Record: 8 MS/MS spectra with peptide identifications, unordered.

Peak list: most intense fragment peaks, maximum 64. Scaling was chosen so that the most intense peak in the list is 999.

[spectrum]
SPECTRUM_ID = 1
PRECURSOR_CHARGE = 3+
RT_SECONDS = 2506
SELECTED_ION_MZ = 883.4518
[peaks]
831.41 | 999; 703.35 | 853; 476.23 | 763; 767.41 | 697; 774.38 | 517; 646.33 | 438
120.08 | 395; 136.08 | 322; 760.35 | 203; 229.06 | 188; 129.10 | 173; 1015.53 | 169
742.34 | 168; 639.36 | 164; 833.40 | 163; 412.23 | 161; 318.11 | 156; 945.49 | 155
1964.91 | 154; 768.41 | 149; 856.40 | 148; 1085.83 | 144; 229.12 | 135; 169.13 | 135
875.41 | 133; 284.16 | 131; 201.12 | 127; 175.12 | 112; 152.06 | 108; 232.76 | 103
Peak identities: y1 +R (175.12), y4 +PM[+15.9949]G (476.23), y6 +GL (646.33), y7 +G (703.35), y8 +A (774.38), y9 +G (831.41), y11 +AL (1015.53), b3 +AMD (318.11), b7 (760.35), y4-64 (412.23), y7-64 (639.36), y9-64 (767.41), b7-18 (742.34), IS internal (201.12), VE internal (229.12)
Hits:
1. AMDVETISTGSLSLDIALGAGGLPM[+15.9949]GR - 0.90
Species: Vibrio cholerae

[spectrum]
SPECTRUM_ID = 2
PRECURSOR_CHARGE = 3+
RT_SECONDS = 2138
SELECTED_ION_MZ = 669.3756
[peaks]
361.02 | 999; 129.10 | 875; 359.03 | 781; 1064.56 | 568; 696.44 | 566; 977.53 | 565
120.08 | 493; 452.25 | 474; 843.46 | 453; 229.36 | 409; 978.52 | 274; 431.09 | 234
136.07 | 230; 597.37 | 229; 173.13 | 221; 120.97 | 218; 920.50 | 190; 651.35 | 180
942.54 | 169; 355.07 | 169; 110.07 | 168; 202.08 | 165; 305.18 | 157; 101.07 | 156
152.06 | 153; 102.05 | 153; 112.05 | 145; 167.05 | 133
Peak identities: y3 +GTK (305.18), y4 +F (452.25), y10 (977.53), y11 +S (1064.56), b7 (597.37), b8 +V (696.44), b9 +M[+15.9949] (843.46), b10 +V (942.54), y1-18 (129.10), SGG internal (202.08), Q immonium (101.07), F immonium (120.08)
Hits:
1. KLGAAGVVM[+15.9949]VSGGVQAIFGTK - 0.90
Species: Vibrio cholerae

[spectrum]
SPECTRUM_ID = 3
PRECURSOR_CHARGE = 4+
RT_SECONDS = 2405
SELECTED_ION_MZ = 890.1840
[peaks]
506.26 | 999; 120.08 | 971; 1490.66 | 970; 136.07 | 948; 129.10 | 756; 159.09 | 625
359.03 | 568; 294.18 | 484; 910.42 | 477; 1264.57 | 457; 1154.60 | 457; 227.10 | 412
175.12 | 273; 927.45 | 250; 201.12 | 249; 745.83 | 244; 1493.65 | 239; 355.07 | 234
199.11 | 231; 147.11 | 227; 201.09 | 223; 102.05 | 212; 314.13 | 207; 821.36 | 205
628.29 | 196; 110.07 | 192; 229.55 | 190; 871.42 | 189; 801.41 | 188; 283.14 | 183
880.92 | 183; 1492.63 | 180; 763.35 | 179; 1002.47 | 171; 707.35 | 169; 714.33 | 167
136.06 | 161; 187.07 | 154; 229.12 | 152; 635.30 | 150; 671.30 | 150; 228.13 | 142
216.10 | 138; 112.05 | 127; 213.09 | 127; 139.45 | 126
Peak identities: y1 +K (147.11), y2 +F (294.18), y4 +PD (506.26), y5 +E (635.30), y7 +DA (821.36), y11 (1264.57), y13 +PE (1490.66), y13(2+) (745.83), b2 +AD (187.07), b6 (628.29), b12 (1154.60), y1-18 (129.10), b10-18 (910.42), PE-28 internal (199.11), EA internal (201.09), LS internal (201.12), PD internal (213.09), NT internal (216.10), PE internal (227.10), IN internal (228.13), DI internal (229.12), E immonium (102.05), F immonium (120.08)
Hits:
1. ADIEAQGGSVLLLSGGDINTGVPESDLQDAEPDFK - 0.90
Species: Vibrio cholerae

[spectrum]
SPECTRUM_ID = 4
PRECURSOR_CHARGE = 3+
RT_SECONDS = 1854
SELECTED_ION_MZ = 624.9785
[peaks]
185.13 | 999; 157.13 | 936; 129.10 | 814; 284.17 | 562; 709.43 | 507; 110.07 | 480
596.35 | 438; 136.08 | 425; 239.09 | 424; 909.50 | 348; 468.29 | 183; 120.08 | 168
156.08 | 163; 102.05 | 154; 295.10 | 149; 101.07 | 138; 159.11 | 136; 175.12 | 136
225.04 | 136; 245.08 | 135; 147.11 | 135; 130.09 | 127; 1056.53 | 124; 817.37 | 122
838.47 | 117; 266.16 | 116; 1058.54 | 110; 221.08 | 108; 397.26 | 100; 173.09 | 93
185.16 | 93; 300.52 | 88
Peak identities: y1 +K (147.11), y2 +H (284.17), y4 +AL (468.29), y5 +Q (596.35), y6 +I (709.43), y7 +E (838.47), y8 +A (909.50), b2 +LA (185.13), b7 (817.37), y1-18 (129.10), y1-17 (130.09), y2-18 (266.16), a2 (157.13), DE internal (245.08), Q immonium (101.07), E immonium (102.05), H immonium (110.07)
Hits:
1. LAIDEQM[+15.9949]M[+15.9949]AEIQALHK - 0.99
Species: Vibrio cholerae

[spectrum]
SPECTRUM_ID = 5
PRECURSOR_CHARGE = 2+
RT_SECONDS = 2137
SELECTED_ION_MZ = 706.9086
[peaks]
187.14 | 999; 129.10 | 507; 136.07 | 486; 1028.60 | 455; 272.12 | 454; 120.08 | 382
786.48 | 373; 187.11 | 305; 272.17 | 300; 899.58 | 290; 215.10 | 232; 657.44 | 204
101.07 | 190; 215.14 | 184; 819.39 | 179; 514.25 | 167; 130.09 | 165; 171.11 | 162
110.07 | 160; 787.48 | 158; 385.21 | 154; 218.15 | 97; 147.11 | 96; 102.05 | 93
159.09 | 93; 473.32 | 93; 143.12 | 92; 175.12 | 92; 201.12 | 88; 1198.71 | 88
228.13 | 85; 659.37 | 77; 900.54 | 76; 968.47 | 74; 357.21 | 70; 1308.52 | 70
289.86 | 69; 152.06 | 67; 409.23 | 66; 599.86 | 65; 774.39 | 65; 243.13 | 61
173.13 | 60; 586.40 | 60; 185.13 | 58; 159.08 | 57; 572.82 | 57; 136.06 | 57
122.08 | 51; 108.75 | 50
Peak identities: y1 +K (147.11), y4 +AVR (473.32), y5 +I (586.40), y6 +A (657.44), y7 +E (786.48), y8 +I (899.58), y9 +E (1028.60), y11 +GI (1198.71), y11(2+) (599.86), b2 +DV (215.10), b3 +G (272.12), b4 +I (385.21), b5 +E (514.25), y1-18 (129.10), y1-17 (130.09), a2 (187.11), a4 (357.21), E immonium (102.05)
Hits:
1. DVGIEIEAIAVRK - 0.99
Species: Vibrio cholerae

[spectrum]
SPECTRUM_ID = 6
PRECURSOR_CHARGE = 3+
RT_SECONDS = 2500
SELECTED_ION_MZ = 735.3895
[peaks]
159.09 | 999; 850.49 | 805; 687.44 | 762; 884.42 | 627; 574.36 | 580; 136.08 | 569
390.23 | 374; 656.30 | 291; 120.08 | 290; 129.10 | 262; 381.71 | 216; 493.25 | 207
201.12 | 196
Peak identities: y4 (390.23), y6 +AI (574.36), y7 +I (687.44), y8 +Y (850.49), b5 (493.25), b6 +Y (656.30), b8 +LD (884.42), y1-18 (129.10), IS internal (201.12), Y immonium (136.08), W immonium (159.09)
Hits:
1. NGHIAYLDVNAWYIAISGVK - 0.90
Species: Vibrio cholerae

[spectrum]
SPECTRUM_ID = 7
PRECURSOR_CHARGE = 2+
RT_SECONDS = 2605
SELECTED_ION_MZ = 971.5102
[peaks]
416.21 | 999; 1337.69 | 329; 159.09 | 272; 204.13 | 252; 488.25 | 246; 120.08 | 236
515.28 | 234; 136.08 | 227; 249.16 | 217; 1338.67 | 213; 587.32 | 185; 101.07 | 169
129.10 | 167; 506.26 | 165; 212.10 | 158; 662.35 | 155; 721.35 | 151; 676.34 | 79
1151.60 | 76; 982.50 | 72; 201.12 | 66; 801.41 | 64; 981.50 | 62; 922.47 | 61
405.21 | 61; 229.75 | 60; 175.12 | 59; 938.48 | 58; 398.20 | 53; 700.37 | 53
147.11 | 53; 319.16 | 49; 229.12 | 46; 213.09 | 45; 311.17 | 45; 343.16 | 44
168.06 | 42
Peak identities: y1 +K (147.11), y2 +G (204.13), y3 +D (319.16), y4 +P (416.21), y5 +V (515.28), y6 +F (662.35), y9 +GYV (981.50), y11 +GL (1151.60), y12 +W (1337.69), b3 +YIQ (405.21), b4 +T (506.26), y1-18 (129.10), y4-18 (398.20), b4-18 (488.25), b5-18 (587.32), a2 (249.16), TV internal (201.12), PD internal (213.09), Q immonium (101.07), F immonium (120.08), Y immonium (136.08), W immonium (159.09), y9 isotope (982.50)
Hits:
1. YIQTVWGLGYVFVPDGK - 0.99
Species: Vibrio cholerae

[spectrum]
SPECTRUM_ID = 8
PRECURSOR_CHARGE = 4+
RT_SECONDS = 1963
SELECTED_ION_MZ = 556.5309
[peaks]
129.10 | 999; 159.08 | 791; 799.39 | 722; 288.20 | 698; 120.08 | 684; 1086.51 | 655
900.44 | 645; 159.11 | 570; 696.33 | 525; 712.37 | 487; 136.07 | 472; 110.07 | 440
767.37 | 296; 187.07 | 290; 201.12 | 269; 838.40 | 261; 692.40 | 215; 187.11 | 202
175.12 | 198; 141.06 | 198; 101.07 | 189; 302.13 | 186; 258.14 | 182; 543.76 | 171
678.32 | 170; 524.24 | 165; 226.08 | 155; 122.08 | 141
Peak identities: y1 +R (175.12), y2 +L (288.20), y6 (712.37), y7 +S (799.39), y8 +T (900.44), y10 +DA (1086.51), y10(2+) (543.76), b5 (524.24), b7 +TA (696.33), b8 +A (767.37), b9 +A (838.40), b7-18 (678.32), DA-28 internal (159.08), SV-28 internal (159.11), DA internal (187.07), SV internal (187.11), LS internal (201.12), SVD internal (302.13), H immonium (110.07)
Hits:
1. SHDALTAAALSVDATSGETHLR - 0.90
Species: Vibrio cholerae

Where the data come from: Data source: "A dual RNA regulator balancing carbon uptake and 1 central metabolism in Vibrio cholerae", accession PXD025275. Source organism: Vibrio cholerae O1 biovar El Tor str. N16961. The sample: material: cell lysate immunoprecipitate; genotype: wild type with empty vector control; treatment: anti-FLAG pull-down; medium: LB; time: mid-log phase. The proteins underwent trypsin digestion. Fragmentation: HCD; instrument: Q Exactive Plus.